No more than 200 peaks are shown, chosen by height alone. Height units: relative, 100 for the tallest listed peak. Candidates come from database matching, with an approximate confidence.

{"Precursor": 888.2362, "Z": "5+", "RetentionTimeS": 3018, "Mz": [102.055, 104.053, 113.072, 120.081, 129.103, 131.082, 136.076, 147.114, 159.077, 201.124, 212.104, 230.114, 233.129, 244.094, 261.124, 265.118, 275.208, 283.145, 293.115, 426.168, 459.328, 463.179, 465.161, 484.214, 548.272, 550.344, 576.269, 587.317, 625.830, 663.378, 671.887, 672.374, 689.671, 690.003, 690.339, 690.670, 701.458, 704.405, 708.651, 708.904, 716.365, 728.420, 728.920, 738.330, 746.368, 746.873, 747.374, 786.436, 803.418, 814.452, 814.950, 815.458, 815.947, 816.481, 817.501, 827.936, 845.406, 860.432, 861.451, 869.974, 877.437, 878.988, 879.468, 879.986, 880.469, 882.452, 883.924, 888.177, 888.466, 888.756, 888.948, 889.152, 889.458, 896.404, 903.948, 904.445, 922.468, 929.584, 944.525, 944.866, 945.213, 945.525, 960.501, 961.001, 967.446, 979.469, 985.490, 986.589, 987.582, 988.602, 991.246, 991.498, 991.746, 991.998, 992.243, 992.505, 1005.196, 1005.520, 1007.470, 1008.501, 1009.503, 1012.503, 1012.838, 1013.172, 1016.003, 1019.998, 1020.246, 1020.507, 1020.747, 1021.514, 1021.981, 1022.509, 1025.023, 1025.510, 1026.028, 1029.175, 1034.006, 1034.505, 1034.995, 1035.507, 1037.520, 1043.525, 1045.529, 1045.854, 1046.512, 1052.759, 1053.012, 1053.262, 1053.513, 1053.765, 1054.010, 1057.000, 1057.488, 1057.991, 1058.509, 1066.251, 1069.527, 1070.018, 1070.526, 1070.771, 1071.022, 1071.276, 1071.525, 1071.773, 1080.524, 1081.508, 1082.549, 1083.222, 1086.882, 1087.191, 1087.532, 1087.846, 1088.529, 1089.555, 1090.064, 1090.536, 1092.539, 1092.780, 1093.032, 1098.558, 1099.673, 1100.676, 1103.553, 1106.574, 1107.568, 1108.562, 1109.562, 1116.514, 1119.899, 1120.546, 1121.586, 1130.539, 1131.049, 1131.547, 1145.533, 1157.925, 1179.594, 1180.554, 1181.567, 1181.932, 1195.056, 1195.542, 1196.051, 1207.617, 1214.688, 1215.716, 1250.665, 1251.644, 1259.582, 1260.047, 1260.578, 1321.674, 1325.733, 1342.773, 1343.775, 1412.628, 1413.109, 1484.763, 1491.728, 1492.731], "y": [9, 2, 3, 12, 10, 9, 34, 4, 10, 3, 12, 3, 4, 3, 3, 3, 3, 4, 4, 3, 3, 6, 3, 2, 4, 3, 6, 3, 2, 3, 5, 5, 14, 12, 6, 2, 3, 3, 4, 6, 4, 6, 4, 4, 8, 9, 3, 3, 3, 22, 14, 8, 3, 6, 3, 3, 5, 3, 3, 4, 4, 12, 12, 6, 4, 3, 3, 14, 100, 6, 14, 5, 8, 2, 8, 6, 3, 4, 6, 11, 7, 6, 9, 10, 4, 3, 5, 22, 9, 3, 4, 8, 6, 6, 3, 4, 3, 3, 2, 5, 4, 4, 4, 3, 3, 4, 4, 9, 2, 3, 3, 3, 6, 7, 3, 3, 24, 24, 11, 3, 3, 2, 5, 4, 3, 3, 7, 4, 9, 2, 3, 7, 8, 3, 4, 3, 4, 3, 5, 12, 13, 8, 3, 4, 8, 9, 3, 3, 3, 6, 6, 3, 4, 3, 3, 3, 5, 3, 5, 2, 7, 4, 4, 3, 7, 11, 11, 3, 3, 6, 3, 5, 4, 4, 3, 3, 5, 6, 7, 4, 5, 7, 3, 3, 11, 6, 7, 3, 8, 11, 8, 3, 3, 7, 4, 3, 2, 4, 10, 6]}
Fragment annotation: y1 +K at 147.114; y2 +K at 275.208; y4 +AL at 459.328; y6 +LE at 701.458; y7 +D at 816.481; y8 +I at 929.584; y9 +G at 986.589; y10 +I at 1099.673; y10(2+) at 550.344; y11 +D at 1214.688; y12 +Q at 1342.773; y12(2+) at 671.887; y13(2+) +I at 728.420; y15(2+) +GD at 814.452; y16(2+) +E at 878.988; y17(2+) +Y at 960.501; y18(2+) +E at 1025.023; y19(2+) +E at 1089.555; y29(3+) at 1119.899; b2 +AS at 159.077; b3 +A at 230.114; b9 at 896.404; b10 +A at 967.446; b10(2+) at 484.214; b11 +L at 1080.524; b12 +V at 1179.594; b19(2+) at 1007.470; b20(2+) +V at 1057.000; b21(2+) +F at 1130.539; b22(2+) +E at 1195.056; b23(2+) +E at 1259.582; y1-H2O at 129.103; y12-NH3 at 1325.733; y12-NH3(2+) at 663.378; y16-H2O(2+) at 869.974; y18-H2O(2+) at 1016.003; b3-H2O at 212.104; a2 at 131.082; YEGD internal at 465.161; PKDVFE internal at 716.365; immonium E at 102.055; immonium M at 104.053; immonium F at 120.081; immonium Y at 136.076; y13(2+) iso1 at 728.920; y15(2+) iso1 at 814.950; y15(2+) iso2 at 815.458; y17(2+) iso1 at 961.001; y19(2+) iso1 at 1090.064; y10 iso1 at 1100.676; b21(2+) iso1 at 1131.049; b21(2+) iso2 at 1131.547; y12 iso1 at 1343.775
First choice: ASAMDPSHVALVSM(+15.99)EMPKDVFEEYEGDIQDIGIDLEALKK - possible or ASAMDPSHVALVSMEM(+15.99)PKDVFEEYEGDIQDIGIDLEALKK - possible
Source protein: DNA polymerase sliding clamp (pcn, Q6LWJ8)
Position in protein: 36-75
Protein's organism: Methanococcus maripaludis
Observed mass: 4436.145 Da

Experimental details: The study's record names Nitratidesulfovibrio vulgaris str. Hildenborough and Methanococcus maripaludis S2. The sample: treatment: monoculture; material: whole cells; medium: CCMA medium, anaerobic, 37 °C; time: stationary phase. Proteins were cut into peptides with trypsin. The measurements used Orbitrap Exploris 480 as the mass spectrometer and HCD for fragmentation.